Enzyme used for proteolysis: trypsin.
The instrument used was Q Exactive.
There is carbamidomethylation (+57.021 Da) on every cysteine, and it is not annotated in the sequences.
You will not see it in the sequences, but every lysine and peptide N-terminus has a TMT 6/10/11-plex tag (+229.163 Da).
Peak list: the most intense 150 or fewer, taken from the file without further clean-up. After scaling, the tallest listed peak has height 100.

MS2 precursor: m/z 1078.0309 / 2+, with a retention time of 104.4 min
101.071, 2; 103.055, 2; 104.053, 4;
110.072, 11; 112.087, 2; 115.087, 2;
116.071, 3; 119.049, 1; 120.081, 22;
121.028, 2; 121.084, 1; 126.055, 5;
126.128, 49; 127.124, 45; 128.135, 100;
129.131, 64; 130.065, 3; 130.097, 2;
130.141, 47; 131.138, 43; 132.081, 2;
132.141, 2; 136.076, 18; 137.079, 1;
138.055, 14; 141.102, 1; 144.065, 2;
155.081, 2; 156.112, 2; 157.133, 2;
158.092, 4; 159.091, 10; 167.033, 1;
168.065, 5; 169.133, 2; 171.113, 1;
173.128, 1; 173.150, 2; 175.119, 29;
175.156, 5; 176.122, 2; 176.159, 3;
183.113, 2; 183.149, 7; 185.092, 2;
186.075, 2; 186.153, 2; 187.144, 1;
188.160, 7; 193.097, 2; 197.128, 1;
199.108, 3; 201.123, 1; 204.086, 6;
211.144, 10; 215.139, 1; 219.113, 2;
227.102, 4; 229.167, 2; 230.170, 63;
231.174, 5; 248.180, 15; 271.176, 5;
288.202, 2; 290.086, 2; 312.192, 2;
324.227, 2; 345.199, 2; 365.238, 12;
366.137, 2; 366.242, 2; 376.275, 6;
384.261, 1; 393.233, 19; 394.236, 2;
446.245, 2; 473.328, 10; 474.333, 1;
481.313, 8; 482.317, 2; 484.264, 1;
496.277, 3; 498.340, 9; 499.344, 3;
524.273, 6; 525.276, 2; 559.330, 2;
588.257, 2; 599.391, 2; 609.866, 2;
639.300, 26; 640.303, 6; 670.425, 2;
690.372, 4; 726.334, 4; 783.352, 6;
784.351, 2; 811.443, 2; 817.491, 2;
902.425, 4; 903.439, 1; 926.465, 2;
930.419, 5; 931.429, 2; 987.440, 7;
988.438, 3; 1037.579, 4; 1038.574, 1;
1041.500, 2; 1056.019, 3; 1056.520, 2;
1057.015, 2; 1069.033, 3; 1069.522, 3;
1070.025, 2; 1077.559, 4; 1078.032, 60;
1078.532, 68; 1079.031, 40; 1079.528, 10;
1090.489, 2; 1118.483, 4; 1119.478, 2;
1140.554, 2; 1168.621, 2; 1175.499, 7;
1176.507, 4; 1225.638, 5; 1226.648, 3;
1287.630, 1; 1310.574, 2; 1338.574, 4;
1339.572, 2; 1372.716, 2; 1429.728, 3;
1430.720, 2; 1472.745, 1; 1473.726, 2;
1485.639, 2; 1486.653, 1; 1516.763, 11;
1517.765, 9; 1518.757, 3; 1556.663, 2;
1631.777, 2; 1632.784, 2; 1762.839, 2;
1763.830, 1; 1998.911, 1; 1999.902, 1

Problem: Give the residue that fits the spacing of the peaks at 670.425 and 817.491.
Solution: The residue mass of phenylalanine (F) is 147.068, which matches the gap of 147.066.

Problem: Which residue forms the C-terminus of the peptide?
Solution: The residue is arginine (R).

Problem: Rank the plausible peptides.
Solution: {"YMDSGFGMGYFATPLIR": "confident, 99%"}

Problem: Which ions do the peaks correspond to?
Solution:
- imm(M), 104.05
- imm(R-NH3), 112.09
- imm(F), 120.08
- imm(F) M+1, 121.08
- reporter ion, 126.13
- reporter ion, 127.12
- reporter ion, 128.14
- reporter ion, 129.13
- reporter ion, 130.14
- reporter ion, 131.14
- reporter ion M+1, 132.14
- imm(Y), 136.08
- imm(Y) M+1, 137.08
- y1-NH3, 158.09
- internal TP-CO, 171.11
- y1, 175.12
- y1 M+1, 176.12
- internal PL-CO, 183.15
- internal TP, 199.11
- internal PL, 211.14
- internal FA, 219.11
- whole tag, 230.17
- whole tag M+1, 231.17
- y2-NH3, 271.18
- y2, 288.20
- internal TPL, 312.19
- internal PLI, 324.23
- a1, 365.24
- a1 M+1, 366.24
- y3-NH3, 384.26
- b1, 393.23
- b1 M+1, 394.24
- y4-NH3, 481.31
- y4-NH3 M+1, 482.32
- a2, 496.28
- y4, 498.34
- y4 M+1, 499.34
- b2, 524.27
- b2 M+1, 525.28
- y5, 599.39
- b3, 639.30
- b3 M+1, 640.30
- y6, 670.43
- b4, 726.33
- b5, 783.35
- b5 M+1, 784.35
- y7, 817.49
- a6, 902.43
- b6, 930.42
- b6 M+1, 931.43
- b7, 987.44
- b7 M+1, 988.44
- y9, 1037.58
- y9 M+1, 1038.57
- parent-H2O++, 1069.03
- parent++, 1078.03
- parent++ M+1, 1078.53
- parent++ M+2, 1079.03
- parent++ M+3, 1079.53
- a8, 1090.49
- b8, 1118.48
- b8 M+1, 1119.48
- y10, 1168.62
- b9, 1175.50
- b9 M+1, 1176.51
- y11, 1225.64
- y11 M+1, 1226.65
- a10, 1310.57
- b10, 1338.57
- b10 M+1, 1339.57
- y12, 1372.72
- y13, 1429.73
- y13 M+1, 1430.72
- b11, 1485.64
- b11 M+1, 1486.65
- y14, 1516.76
- y14 M+1, 1517.77
- y14 M+2, 1518.76
- b12, 1556.66
- y15, 1631.78
- y15 M+1, 1632.78
- y16, 1762.84
- y16 M+1, 1763.83

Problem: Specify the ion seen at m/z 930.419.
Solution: m/z: 930.419 | Ion: b6 | Description: the first 6 residues (YMDSGF), charge 1+

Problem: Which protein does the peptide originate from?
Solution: Primary amine oxidase, liver isozyme (Q29437), residues 383 to 399 (not unique: other genes encoding it, 1).